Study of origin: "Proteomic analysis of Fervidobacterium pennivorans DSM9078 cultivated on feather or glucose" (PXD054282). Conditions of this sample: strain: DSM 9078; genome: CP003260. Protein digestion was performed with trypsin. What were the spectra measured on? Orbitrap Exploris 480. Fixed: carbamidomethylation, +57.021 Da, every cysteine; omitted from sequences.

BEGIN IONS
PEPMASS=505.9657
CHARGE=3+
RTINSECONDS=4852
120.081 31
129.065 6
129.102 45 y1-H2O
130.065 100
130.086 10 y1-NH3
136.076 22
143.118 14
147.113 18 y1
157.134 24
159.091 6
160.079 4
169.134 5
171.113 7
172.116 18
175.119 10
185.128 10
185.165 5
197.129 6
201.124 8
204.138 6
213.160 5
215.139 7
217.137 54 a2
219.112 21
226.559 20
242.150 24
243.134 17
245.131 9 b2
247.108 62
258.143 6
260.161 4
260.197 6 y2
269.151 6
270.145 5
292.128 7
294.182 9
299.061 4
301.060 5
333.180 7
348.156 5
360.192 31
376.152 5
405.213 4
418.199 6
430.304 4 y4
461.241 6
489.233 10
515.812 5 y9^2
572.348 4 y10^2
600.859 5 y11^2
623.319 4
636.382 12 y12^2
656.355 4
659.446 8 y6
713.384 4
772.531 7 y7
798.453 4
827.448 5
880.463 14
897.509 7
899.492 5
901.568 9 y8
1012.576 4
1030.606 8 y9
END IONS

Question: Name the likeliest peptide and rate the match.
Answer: MIAGLEEITKGIIK
Confidence: 99%
Lower-ranked matches: none found

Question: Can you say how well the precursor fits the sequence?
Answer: Since the calculated m/z is 505.9653, the error works out to +0.7 ppm.